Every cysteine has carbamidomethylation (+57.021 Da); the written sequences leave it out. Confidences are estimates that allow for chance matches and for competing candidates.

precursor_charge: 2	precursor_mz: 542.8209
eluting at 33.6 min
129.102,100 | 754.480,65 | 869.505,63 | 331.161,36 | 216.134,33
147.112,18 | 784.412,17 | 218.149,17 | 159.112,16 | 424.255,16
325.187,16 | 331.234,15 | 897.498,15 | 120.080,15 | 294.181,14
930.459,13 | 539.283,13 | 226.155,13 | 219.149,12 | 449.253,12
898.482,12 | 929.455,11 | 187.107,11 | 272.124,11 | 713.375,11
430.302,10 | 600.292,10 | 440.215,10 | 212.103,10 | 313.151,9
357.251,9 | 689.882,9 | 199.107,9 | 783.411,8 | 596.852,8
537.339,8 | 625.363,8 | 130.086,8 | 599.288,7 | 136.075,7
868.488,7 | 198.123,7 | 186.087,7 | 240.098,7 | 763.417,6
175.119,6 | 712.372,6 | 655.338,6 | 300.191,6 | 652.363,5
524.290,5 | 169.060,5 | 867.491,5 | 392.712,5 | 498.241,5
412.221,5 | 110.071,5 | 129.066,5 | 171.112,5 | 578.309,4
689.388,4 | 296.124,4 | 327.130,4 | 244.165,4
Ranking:
1) KSSNLTLPPK	0.90
Modified residues: none; Theoretical neutral mass: 1083.6288 Da; Precursor error: -1.4 ppm; Intensity explained: 31%; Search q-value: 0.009; From protein: Tripeptidyl-peptidase 2 (TPP2, P29144)
Annotation: 129.102 is y1-18, 869.505 is y8, 216.134 is b2, 147.112 is y1, 226.155 is y2-18, 199.107 is b2-17, 537.339 is y5-18, 130.086 is y1-17, 198.123 is b2-18, 244.165 is y2

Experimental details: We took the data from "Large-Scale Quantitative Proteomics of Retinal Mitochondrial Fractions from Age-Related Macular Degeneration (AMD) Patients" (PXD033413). The biological source of the sample is Homo sapiens. Sample conditions: material: retinal pigment epithelium, organelle-enriched fraction; clinical group: no AMD (Minnesota Grading System stage 1). The digesting enzyme was trypsin. Tandem mass spectra were obtained on Orbitrap Fusion Lumos.